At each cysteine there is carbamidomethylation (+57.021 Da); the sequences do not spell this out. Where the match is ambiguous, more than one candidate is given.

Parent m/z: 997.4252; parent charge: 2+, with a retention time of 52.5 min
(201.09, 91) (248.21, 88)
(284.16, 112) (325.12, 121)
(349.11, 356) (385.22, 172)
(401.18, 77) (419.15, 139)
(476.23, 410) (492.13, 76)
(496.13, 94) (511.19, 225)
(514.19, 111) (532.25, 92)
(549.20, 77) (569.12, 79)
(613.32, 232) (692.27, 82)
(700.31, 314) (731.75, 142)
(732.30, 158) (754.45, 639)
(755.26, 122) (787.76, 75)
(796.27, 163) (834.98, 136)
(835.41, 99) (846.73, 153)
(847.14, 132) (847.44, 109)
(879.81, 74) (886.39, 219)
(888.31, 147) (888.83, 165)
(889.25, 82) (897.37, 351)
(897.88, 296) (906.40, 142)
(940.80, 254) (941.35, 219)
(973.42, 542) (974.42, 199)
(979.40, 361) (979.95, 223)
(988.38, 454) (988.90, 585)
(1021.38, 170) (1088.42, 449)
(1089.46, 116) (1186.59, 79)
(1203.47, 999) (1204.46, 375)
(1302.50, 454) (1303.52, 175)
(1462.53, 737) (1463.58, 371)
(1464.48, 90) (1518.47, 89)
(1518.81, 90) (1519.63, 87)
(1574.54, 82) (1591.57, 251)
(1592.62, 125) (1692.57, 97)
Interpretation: LSTTECVDDSGESHGGNTK (confident, 99%)
Calculated monoisotopic mass: 1992.8331 Da | Matched intensity: 66% | Species: Mus musculus
Annotated peaks:
(201.09, 91)[b2+] (248.21, 88)[y2+]
(284.16, 112)[b3-H2O+] (325.12, 121)[n/a]
(349.11, 356)[n/a] (385.22, 172)[b4-H2O+]
(401.18, 77)[y4-H2O+] (419.15, 139)[y4+]
(476.23, 410)[y5+] (492.13, 76)[n/a]
(496.13, 94)[n/a] (511.19, 225)[n/a]
(514.19, 111)[b5-H2O+] (532.25, 92)[b5+]
(549.20, 77)[n/a] (569.12, 79)[n/a]
(613.32, 232)[y6+] (692.27, 82)[b6+]
(700.31, 314)[y7+] (731.75, 142)[y14++]
(732.30, 158)[n/a] (754.45, 639)[n/a]
(755.26, 122)[n/a] (787.76, 75)[n/a]
(796.27, 163)[y15++] (834.98, 136)[n/a]
(835.41, 99)[n/a] (846.73, 153)[y16++]
(847.14, 132)[n/a] (847.44, 109)[n/a]
(879.81, 74)[n/a] (886.39, 219)[y9+]
(888.31, 147)[b8-H2O+] (888.83, 165)[n/a]
(889.25, 82)[n/a] (897.37, 351)[y17++]
(897.88, 296)[n/a] (906.40, 142)[b8+]
(940.80, 254)[y18++] (941.35, 219)[n/a]
(973.42, 542)[y10+] (974.42, 199)[y10+ 13C]
(979.40, 361)[n/a] (979.95, 223)[n/a]
(988.38, 454)[prec-H2O++] (988.90, 585)[n/a]
(1021.38, 170)[b9+] (1088.42, 449)[y11+]
(1089.46, 116)[y11+ 13C] (1186.59, 79)[y12-NH3+]
(1203.47, 999)[y12+] (1204.46, 375)[y12+ 13C]
(1302.50, 454)[y13+] (1303.52, 175)[y13+ 13C]
(1462.53, 737)[y14+] (1463.58, 371)[y14+ 13C]
(1464.48, 90)[n/a] (1518.47, 89)[b14+]
(1518.81, 90)[n/a] (1519.63, 87)[n/a]
(1574.54, 82)[y15-NH3+] (1591.57, 251)[y15+]
(1592.62, 125)[y15+ 13C] (1692.57, 97)[y16+]

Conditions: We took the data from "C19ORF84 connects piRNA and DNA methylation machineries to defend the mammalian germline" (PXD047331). Organism(s): Mus musculus. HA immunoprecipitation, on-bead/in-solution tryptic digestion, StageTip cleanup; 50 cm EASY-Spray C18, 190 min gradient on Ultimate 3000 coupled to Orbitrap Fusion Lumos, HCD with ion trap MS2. Digestion was done with trypsin. How were the spectra acquired? On Orbitrap Fusion Lumos, using HCD. Fragment tolerance: 0.5 m/z.